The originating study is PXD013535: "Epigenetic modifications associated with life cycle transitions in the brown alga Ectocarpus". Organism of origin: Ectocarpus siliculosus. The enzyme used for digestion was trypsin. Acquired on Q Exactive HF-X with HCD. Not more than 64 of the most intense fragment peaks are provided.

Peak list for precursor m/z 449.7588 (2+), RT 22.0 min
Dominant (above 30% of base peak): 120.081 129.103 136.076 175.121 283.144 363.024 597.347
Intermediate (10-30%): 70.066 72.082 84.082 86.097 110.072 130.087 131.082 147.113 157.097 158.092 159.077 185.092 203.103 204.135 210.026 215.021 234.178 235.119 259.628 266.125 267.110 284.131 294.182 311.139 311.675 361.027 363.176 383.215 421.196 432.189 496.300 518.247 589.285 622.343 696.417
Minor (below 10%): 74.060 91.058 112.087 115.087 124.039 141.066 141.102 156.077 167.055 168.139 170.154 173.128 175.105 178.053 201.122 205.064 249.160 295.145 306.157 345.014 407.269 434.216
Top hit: TTVTIAHR, high
PTMs: none
Chemical formula: C38H67N13O12
Precursor error: -0.2 ppm
Intensity explained: 24%
Measured neutral mass: 897.503 Da
Order taken from the database: A6-H7
Ions assigned: Imm-V = 72.082 | a1 = 74.060 | Imm-L/I = 86.097 | Imm-H = 110.072 | Imm-R-NH3 = 112.087 | y1-NH3 = 158.092 | a2 = 175.105 | y1 = 175.121 | b2-H2O = 185.092 | b2 = 203.103 | y3 = 383.215 | y4 = 496.300 | y5 = 597.347 | y6 = 696.417